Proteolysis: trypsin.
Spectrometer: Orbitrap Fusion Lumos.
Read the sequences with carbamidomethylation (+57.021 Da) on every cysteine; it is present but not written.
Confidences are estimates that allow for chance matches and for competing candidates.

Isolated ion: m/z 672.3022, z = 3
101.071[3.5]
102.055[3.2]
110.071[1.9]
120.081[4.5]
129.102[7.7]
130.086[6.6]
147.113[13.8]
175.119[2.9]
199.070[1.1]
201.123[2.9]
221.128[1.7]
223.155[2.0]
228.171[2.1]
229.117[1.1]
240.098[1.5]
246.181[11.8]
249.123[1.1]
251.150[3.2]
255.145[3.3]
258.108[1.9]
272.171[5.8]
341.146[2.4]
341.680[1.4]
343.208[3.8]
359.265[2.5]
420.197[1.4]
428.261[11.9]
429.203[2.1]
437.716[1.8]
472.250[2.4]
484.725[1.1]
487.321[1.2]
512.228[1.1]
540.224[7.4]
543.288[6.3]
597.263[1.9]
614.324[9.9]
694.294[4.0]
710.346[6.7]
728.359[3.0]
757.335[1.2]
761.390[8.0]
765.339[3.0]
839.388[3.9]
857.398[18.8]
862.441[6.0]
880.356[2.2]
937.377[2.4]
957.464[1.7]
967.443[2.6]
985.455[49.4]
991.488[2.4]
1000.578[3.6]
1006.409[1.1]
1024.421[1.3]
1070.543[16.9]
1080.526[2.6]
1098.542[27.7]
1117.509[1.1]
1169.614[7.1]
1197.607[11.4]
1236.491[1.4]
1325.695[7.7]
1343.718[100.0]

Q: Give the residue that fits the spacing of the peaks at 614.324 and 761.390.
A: gap=147.066; residue=phenylalanine (F); residue mass=147.068

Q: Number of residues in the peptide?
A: 19 residues in total.

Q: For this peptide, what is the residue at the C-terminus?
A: Arginine [R].

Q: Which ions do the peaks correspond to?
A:
102.055  imm(E)
110.071  imm(H)
120.081  imm(F)
175.119  y1
223.155  a2
251.150  b2
255.145  y2-NH3
272.171  y2
341.146  int(PGAD)
428.261  y4
512.228  a4
540.224  b4
543.288  y5
614.324  y6
694.294  b6
761.390  y7
765.339  b7
862.441  y8
880.356  b8
937.377  b9
991.488  y9
1006.409  b10-H2O
1024.421  b10
1236.491  b12-H2O

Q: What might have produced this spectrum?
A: HLCEPGADGSETFADGVPR
How sure: 0.99
Likely co-fragmented peptide: EVDRDIEQIVK (2+), giving y1 147.113, b2 229.117, y2 246.181, y3 359.265, y4 487.321, b6 728.359, b7 857.398, b8 985.455, y8 1000.578, b9 1098.542, b10 1197.607